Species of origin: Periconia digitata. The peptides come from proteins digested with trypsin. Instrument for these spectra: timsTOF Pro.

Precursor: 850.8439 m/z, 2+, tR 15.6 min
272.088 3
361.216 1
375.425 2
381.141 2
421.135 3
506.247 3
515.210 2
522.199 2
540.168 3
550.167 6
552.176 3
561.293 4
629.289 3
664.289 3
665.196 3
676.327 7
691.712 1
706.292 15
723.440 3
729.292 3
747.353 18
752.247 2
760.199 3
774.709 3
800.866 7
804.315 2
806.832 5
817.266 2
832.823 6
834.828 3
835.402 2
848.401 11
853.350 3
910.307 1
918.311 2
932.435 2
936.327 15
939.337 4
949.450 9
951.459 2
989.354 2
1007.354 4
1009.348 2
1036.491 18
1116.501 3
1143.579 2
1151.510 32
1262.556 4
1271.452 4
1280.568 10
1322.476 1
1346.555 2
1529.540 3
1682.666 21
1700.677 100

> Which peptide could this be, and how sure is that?
DSSMEDSTTADEASVR
ID confidence: 99%

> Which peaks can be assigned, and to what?
361.216 → y3 +SVR
561.293 → y5 +EA
676.327 → y6 +D
747.353 → y7 +A
848.401 → y8 +T
949.450 → y9 +T
1036.491 → y10 +S
1151.510 → y11 +D
1280.568 → y12 +E
706.292 → y13^2 +M
421.135 → b4
550.167 → b5 +E
665.196 → b6 +D
752.247 → b7 +S
932.435 → y9-NH3
1262.556 → y12-H2O
272.088 → b3-H2O
936.327 → b9-H2O
1007.354 → b10-H2O
1322.476 → b13-H2O
1700.677 → precursor

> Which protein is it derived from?
SH3 domain-containing protein (PDIGIT_LOCUS10601, A0A9W4XMK3), residues 921 to 936.

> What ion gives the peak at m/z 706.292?
At m/z 706.292: y13^2, corresponding to the last 13 residues (MEDSTTADEASVR), charge 2+.